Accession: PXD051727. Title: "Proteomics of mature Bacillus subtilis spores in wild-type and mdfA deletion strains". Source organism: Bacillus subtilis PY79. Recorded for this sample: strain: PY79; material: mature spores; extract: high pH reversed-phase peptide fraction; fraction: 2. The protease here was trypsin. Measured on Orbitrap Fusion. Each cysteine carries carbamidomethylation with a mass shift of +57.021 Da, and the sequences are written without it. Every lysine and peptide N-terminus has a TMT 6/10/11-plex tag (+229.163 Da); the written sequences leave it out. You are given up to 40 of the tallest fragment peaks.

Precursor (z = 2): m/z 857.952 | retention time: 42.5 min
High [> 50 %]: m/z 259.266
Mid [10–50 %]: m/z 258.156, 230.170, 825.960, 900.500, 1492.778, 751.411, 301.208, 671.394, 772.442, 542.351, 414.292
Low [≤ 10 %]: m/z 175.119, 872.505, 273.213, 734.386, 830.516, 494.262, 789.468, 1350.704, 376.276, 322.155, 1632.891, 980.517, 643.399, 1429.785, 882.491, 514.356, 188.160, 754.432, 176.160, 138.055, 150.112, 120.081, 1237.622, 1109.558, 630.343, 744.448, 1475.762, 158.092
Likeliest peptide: ALQETQPPLADM[+15.9949]R, probability 99%
Mods: oxidation on M12; Formula: C70[13C]4H124N19[15N]O24S; Intensity explained: 60%; Cleavages seen: 8 of 12; Protein: Cytochrome c biogenesis protein ResB (resB, P35161); Residues: 25-37; Species: Bacillus subtilis
What each peak is: 175.119 [y1+]; 322.155 [y2+]; 301.208 [b1+]; 414.292 [b2+]; 542.351 [b3+]; 671.394 [b4+]; 772.442 [b5+]; 900.500 [b6+]; 158.092 [y1-NH3+]; 258.156 [y2-CH4SO+]; 751.411 [y7-CH4SO+]; 1109.558 [y10-CH4SO+]; 1237.622 [y11-CH4SO+]; 1350.704 [y12-CH4SO+]; 754.432 [b5-H2O+]; 882.491 [b6-H2O+]; 980.517 [b7-NH3+]; 273.213 [a1+]; 514.356 [a3+]; 643.399 [a4+]; 744.448 [a5+]; 872.505 [a6+]; 825.960 [prec-CH4SO++]; 494.262 [int(PPLAD)]; 230.170 [whole tag]